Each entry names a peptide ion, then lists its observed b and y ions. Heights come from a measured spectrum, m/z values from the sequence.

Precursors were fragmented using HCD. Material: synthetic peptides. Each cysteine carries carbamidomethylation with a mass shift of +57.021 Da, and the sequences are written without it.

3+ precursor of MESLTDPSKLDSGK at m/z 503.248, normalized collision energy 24
1) 147.113 : 0.05 y(1)
2) 204.134 : 0.02 y(2)
3) 261.090 : 0.22 b(2)
4) 291.166 : 0.07 y(3)
5) 348.122 : 0.03 b(3)
6) 406.193 : 0.01 y(4)
7) 416.232 : 0.28 y(8)++
8) 473.746 : 0.02 y(9)++
9) 519.277 : 0.02 y(5)
10) 524.269 : 0.11 y(10)++
11) 562.254 : 0.01 b(5)
12) 580.812 : 0.08 y(11)++
13) 609.290 : 0.01 b(11)++
14) 624.328 : 1.00 y(12)++
15) 647.372 : 0.01 y(6)
16) 677.281 : 0.02 b(6)
17) 688.849 : 0.40 y(13)++
18) 734.404 : 0.02 y(7)
19) 831.457 : 0.09 y(8)
20) 946.484 : 0.02 y(9)
21) 1047.532 : 0.03 y(10)

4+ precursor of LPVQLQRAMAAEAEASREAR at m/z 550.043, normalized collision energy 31
1) 175.119 : 0.20 y(1)
2) 211.144 : 0.13 b(2)
3) 246.156 : 0.17 y(2)
4) 266.154 : 0.02 y(4)++
5) 310.213 : 0.03 b(3)
6) 345.188 : 0.08 y(6)++
7) 409.709 : 0.01 y(7)++
8) 438.271 : 0.03 b(4)
9) 445.228 : 0.07 y(8)++
10) 453.780 : 0.02 b(8)++
11) 506.920 : 0.04 y(14)+++
12) 509.749 : 0.03 y(9)++
13) 519.300 : 0.04 b(9)++
14) 531.300 : 0.99 y(4)
15) 545.268 : 0.03 y(10)++
16) 549.606 : 0.14 y(15)+++
17) 554.818 : 0.03 b(10)++
18) 580.786 : 0.10 y(11)++
19) 587.300 : 0.36 y(16)+++
20) 608.325 : 0.03 b(17)+++
21) 618.332 : 0.02 y(5)
22) 629.987 : 1.00 y(17)+++
23) 651.339 : 0.02 b(18)+++
24) 654.858 : 0.02 b(12)++
25) 663.009 : 0.76 y(18)+++
26) 681.825 : 0.03 y(13)++
27) 689.369 : 0.01 y(6)
28) 695.360 : 0.79 y(19)+++

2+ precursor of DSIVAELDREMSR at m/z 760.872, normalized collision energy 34
1) 175.119 : 0.34 y(1)
2) 203.066 : 0.05 b(2)
3) 316.150 : 0.28 b(3)
4) 393.191 : 0.13 y(3)
5) 415.219 : 0.08 b(4)
6) 453.727 : 0.11 y(7)++
7) 486.256 : 0.03 b(5)
8) 522.234 : 0.10 y(4)
9) 603.301 : 0.10 y(10)++
10) 678.335 : 0.14 y(5)
11) 703.359 : 1.00 y(12)++
12) 1128.553 : 0.04 b(10)
13) 1259.594 : 0.03 b(11)
14) 1346.626 : 0.04 b(12)

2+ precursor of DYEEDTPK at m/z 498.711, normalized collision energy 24
1) 147.113 : 0.12 y(1)
2) 244.166 : 0.13 y(2)
3) 279.098 : 0.36 b(2)
4) 345.213 : 0.03 y(3)
5) 408.140 : 0.07 b(3)
6) 441.198 : 0.08 y(7)++
7) 460.240 : 0.10 y(4)
8) 589.283 : 0.39 y(5)
9) 718.325 : 1.00 y(6)

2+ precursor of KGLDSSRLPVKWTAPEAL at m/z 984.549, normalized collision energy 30
1) 132.102 : 0.03 y(1)
2) 186.124 : 0.01 b(2)
3) 203.139 : 0.03 y(2)
4) 299.208 : 0.03 b(3)
5) 332.182 : 0.04 y(3)
6) 414.235 : 0.12 b(4)
7) 429.234 : 1.00 y(4)
8) 477.772 : 0.01 b(9)++
9) 500.271 : 0.20 y(5)
10) 501.267 : 0.06 b(5)
11) 527.306 : 0.02 b(10)++
12) 588.299 : 0.01 b(6)
13) 591.354 : 0.08 b(11)++
14) 601.319 : 0.03 y(6)
15) 684.393 : 0.08 b(12)++
16) 734.420 : 0.01 y(13)++
17) 734.917 : 0.13 b(13)++
18) 744.400 : 0.08 b(7)
19) 770.436 : 0.42 b(14)++
20) 777.936 : 0.02 y(14)++
21) 787.398 : 0.06 y(7)
22) 818.962 : 0.06 b(15)++
23) 835.449 : 0.01 y(15)++
24) 857.484 : 0.11 b(8)
25) 883.483 : 0.15 b(16)++
26) 891.991 : 0.01 y(16)++
27) 915.493 : 0.06 y(8)
28) 919.002 : 0.16 b(17)++
29) 920.502 : 0.04 y(17)++
30) 954.537 : 0.02 b(9)
31) 1053.605 : 0.13 b(10)
32) 1111.615 : 0.03 y(10)
33) 1181.700 : 0.16 b(11)
34) 1224.699 : 0.01 y(11)
35) 1367.779 : 0.04 b(12)
36) 1467.832 : 0.01 y(13)
37) 1468.827 : 0.01 b(13)
38) 1539.864 : 0.02 b(14)

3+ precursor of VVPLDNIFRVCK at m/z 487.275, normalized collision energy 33
1) 147.113 : 0.09 y(1)
2) 199.144 : 0.33 b(2)
3) 307.143 : 0.15 y(2)
4) 355.194 : 0.01 y(5)++
5) 406.212 : 0.05 y(3)
6) 411.736 : 0.03 y(6)++
7) 468.758 : 0.19 y(7)++
8) 526.271 : 0.57 y(8)++
9) 562.313 : 0.11 y(4)
10) 582.813 : 0.68 y(9)++
11) 631.340 : 1.00 y(10)++
12) 680.874 : 0.01 y(11)++
13) 709.381 : 0.45 y(5)
14) 822.465 : 0.15 y(6)
15) 936.508 : 0.27 y(7)
16) 1051.535 : 0.55 y(8)
17) 1164.619 : 0.19 y(9)

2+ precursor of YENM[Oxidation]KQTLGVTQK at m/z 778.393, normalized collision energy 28
1) 147.113 : 0.18 y(1)
2) 275.171 : 0.25 y(2)
3) 293.113 : 0.26 b(2)
4) 376.219 : 0.85 y(3)
5) 407.156 : 0.23 b(3)
6) 475.287 : 0.12 y(4)
7) 501.801 : 0.02 y(9)++
8) 532.309 : 0.59 y(5)
9) 541.253 : 0.02 b(9)++
10) 554.192 : 0.19 b(4)
11) 575.318 : 0.11 y(10)++
12) 590.787 : 0.09 b(10)++
13) 632.340 : 1.00 y(11)++
14) 641.311 : 0.06 b(11)++
15) 645.393 : 0.20 y(6)
16) 682.286 : 0.12 b(5)
17) 696.861 : 0.23 y(12)++
18) 705.340 : 0.10 b(12)++
19) 810.345 : 0.17 b(6)
20) 874.499 : 0.49 y(8)
21) 911.393 : 0.08 b(7)
22) 1002.594 : 0.27 y(9)
23) 1024.477 : 0.18 b(8)
24) 1081.498 : 0.07 b(9)
25) 1149.630 : 0.06 y(10)
26) 1180.567 : 0.22 b(10)
27) 1263.673 : 0.10 y(11)
28) 1281.614 : 0.09 b(11)
29) 1409.673 : 0.05 b(12)

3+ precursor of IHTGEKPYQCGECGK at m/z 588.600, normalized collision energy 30
1) 147.113 : 0.07 y(1)
2) 251.150 : 0.52 b(2)
3) 352.198 : 0.09 b(3)
4) 364.165 : 0.10 y(3)
5) 549.721 : 0.10 y(9)++
6) 550.229 : 0.11 y(5)
7) 613.768 : 0.10 y(10)++
8) 706.800 : 0.12 y(12)++
9) 710.260 : 0.08 y(6)
10) 757.324 : 1.00 y(13)++
11) 825.854 : 0.08 y(14)++
12) 1098.434 : 0.23 y(9)